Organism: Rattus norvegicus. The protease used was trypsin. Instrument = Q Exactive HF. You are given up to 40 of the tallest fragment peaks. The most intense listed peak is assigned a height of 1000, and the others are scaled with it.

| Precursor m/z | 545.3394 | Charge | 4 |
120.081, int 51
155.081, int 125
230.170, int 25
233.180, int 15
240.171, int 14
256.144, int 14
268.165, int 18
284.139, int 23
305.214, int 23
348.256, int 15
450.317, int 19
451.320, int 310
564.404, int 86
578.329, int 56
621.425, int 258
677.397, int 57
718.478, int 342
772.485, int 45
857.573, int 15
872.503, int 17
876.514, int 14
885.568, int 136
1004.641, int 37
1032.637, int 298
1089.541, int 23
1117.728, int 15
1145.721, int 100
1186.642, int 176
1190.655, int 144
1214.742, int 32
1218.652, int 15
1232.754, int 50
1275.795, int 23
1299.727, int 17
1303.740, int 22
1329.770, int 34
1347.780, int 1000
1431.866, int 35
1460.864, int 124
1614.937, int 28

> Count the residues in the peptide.
It contains 15 residues.

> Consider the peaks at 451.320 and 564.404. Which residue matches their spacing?
For a gap of 113.084, the match is leucine or isoleucine (L/I), with residue mass 113.084.

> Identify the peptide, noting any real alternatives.
[TMTpro]-AGPFSRLLSARPGLK[TMTpro]
Confidence: very strong
Other contenders: nothing close

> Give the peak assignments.
120.081 [imm. F]; 155.081 [internal-GP]; 268.165 [internal-PGL]; 305.214 [intact tag]; 348.256 [a(1)]; 451.320 [y(1)]; 564.404 [y(2)]; 621.425 [y(3)]; 677.397 [b(4)]; 718.478 [y(4)]; 1460.864 [b(11)]; 1614.937 [b(13)]

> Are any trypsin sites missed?
The number of missed sites is 1: after R6.

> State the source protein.
Creatine kinase U-type, mitochondrial (Ckmt1, P25809), residues 2 to 16.

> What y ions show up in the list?
y1, y2, y3 and y4.

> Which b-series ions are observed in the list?
b4, b11 and b13.